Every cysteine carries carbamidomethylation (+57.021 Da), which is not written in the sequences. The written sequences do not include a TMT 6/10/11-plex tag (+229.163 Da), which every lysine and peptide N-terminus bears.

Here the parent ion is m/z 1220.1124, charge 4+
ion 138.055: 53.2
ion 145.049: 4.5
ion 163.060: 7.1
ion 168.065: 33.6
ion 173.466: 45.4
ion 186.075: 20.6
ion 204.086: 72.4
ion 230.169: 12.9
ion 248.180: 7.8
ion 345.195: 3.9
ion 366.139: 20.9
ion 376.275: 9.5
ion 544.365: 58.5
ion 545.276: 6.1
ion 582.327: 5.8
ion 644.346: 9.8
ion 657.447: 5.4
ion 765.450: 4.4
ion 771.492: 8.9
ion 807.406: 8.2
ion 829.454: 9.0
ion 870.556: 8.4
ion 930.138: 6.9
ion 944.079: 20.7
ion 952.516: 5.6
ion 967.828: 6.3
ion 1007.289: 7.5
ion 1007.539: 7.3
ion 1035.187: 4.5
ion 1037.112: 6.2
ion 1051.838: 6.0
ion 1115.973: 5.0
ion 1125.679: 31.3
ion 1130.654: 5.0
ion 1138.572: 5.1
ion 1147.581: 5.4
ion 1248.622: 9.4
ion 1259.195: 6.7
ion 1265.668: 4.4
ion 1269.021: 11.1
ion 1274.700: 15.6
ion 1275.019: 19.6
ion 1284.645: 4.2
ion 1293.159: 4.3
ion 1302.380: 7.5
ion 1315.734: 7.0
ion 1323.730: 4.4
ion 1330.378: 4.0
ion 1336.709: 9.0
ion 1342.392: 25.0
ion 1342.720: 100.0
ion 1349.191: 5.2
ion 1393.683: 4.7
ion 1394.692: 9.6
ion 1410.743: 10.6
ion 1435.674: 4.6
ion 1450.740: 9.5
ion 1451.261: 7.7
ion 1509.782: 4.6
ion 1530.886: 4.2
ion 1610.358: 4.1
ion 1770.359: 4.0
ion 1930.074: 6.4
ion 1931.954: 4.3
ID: DEAVYN[Glycan:HexNAc2Hex4]GTILEEWADKPGHIPSAVNLPAK via the M+1 peak
Confidence: fairly high
PTMs: an N-glycan of composition HexNAc2Hex4 on N6
Bonds covered: 15 of 28
Stretches of unproven order: E2-A3, N6-I9, E11-W13, A14-D15, P17-I20, P21-A23, P27-A28
Assignments: 1342.720 is Y1+++ isotope, 204.086 is ox HexNAc, 544.365 is y3+, 138.055 is ox HexNAc fragment, 168.065 is ox HexNAc-2H2O, 1125.679 is y9+, 1342.392 is Y1+++, 366.139 is ox HexHexNAc, 944.079 is y14++, 186.075 is ox HexNAc-H2O, 1274.700 is Y0+++, 230.169 is cleaved tag, 644.346 is b4+, 376.275 is y1+, 771.492 is y5+, 870.556 is y6+, 807.406 is b5+, 1315.734 is y20++, 1259.195 is y19++, 1037.112 is y16++, 545.276 is b3+, 582.327 is int PSAVNL, 657.447 is y4+, 1349.191 is b20++, 1138.572 is b16-NH3++, 765.450 is y13++, 345.195 is b1+

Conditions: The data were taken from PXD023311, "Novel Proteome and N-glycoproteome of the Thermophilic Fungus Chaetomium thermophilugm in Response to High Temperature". Sample source (organism): Thermochaetoides thermophila. Sample details: strain: CGMCC 3.17990; material: mycelium; medium: CCM medium; time: 3 days growth; temperature: 30, 50 and 55 °C mixed in one TMT set; fraction: 3. Digestion protease: trypsin. The spectra come from Q Exactive Plus, and fragmentation was by HCD.